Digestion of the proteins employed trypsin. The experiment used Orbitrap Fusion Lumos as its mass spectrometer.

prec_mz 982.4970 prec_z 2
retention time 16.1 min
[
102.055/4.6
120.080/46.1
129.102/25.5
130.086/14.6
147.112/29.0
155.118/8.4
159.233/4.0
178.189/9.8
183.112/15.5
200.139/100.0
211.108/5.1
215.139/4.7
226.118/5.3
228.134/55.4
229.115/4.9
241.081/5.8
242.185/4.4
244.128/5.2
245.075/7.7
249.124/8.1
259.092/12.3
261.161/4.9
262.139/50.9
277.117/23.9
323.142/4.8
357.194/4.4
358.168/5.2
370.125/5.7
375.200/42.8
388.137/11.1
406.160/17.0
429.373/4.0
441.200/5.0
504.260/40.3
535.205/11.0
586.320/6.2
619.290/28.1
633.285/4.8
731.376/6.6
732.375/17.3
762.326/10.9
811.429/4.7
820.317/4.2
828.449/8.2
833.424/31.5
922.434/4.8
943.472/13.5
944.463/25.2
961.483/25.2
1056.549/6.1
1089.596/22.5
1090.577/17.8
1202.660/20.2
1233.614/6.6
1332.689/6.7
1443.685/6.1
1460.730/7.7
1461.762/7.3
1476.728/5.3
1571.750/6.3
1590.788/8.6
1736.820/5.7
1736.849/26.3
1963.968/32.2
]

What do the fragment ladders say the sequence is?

The precursor appears at m/z 982.4970 with charge 2+; its neutral mass is 1962.979 Da.

Reading from the C-terminal end, the y series starts at water plus a proton (19.018):
y1 147.112: +128.094 = K
y2 262.139: +115.027 = D
y4 504.260: +242.121 = a gap that fits E + L/I, or K + N, or N + Q (order open)
y5 619.290: +115.030 = D
y6 732.375: +113.085 = L/I
y7 833.424: +101.049 = T
y8 961.483: +128.059 = Q
y10 1202.660: +241.177 = a gap that fits K + L/I (order open)
y 1736.849: +534.189 = residues not identified by this step
Intact peptide (MH+) less the final y ion: 227.14 = a gap that fits A + R, or L/I + N, or Q + V (order open)

Take a proton (1.007) as the start and read the b series from the N-terminus:
b2 228.134: +227.127 = a gap that fits A + R, or L/I + N, or Q + V (order open)
b3 375.200: +147.066 = F
b5 633.285: +258.085 = perhaps E + E
b6 762.326: +129.041 = E
b 1460.730: +698.404 = residues not identified by this step

What the steps support is [227.127 Da]F[258.085 Da]E[241.177 Da]QTLD[242.121 Da]DK; they leave the rest open. L is written for L/I.

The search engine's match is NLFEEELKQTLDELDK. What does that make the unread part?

- NL: calculated 227.127, observed 227.127
- EE: calculated 258.085, observed 258.085
- LK: calculated 241.179, observed 241.177
- EL: calculated 242.127, observed 242.121
The whole peptide comes to 1962.979 Da, against 1962.979 measured.

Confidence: high
What each peak is:
- Imm-E, 102.055
- Imm-F, 120.080
- y1-H2O, 129.102
- y1-NH3, 130.086
- y1, 147.112
- a2, 200.139
- b2-NH3, 211.108
- TL internal, 215.139
- b2, 228.134
- EE-H2O internal, 241.081
- LK internal, 242.185
- y2-H2O, 244.128
- DE internal, 245.075
- FE-CO internal, 249.124
- EE internal, 259.092
- LF internal, 261.161
- y2, 262.139
- FE internal, 277.117
- b3-H2O, 357.194
- EEE-H2O internal, 370.125
- b3, 375.200
- EEE internal, 388.137
- FEE internal, 406.160
- y4, 504.260
- FEEE internal, 535.205
- y5, 619.290
- b5, 633.285
- y6, 732.375
- b6, 762.326
- y7, 833.424
- y8-H2O, 943.472
- y8-NH3, 944.463
- y8, 961.483
- y10, 1202.660
- b12-NH3, 1443.685
- b12, 1460.730
- b13-H2O, 1571.750
- y14, 1736.849